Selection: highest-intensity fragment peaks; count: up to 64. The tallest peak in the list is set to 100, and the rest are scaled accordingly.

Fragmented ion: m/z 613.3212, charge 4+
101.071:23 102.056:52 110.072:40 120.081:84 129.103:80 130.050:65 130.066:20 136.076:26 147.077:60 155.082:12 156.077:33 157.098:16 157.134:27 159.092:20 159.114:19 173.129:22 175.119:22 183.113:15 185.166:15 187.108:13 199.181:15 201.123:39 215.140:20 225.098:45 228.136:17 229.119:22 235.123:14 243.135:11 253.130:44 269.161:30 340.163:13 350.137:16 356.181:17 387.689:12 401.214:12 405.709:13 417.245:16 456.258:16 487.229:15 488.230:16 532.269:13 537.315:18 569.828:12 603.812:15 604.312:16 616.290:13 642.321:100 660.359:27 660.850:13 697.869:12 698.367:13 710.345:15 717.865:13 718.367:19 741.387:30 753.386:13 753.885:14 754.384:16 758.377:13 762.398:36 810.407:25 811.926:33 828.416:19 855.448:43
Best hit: RLADADVSVEEQHNLLKDLER
Match confidence: 99%
Runners-up: nothing close
Mods: none
Bond coverage: 10 of 20
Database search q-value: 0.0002
Residues the ladder does not order: R1-D4, A5-D6, E11-L16, L19-E20
Assigned peaks:
- Q immonium, 101.071
- E immonium, 102.056
- H immonium, 110.072
- y1+, 175.119
- b8-H2O++, 405.709
- y3+, 417.245
- b4+, 456.258
- y4+, 532.269
- b6+, 642.321
- y5+, 660.359
- y11++, 697.869
- y11++ 13C, 698.367
- b7+, 741.387
- y12-H2O++, 753.386
- y12-NH3++, 753.885
- y12-NH3++ 13C, 754.384
- y12++, 762.398
- b8-H2O+, 810.407
- y13++, 811.926
- b8+, 828.416
- y14++, 855.448

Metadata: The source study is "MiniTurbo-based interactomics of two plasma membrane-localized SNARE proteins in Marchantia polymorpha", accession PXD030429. This one is from Marchantia polymorpha. Proteins were proteolysed with trypsin. How were the spectra acquired? On Q Exactive, using HCD.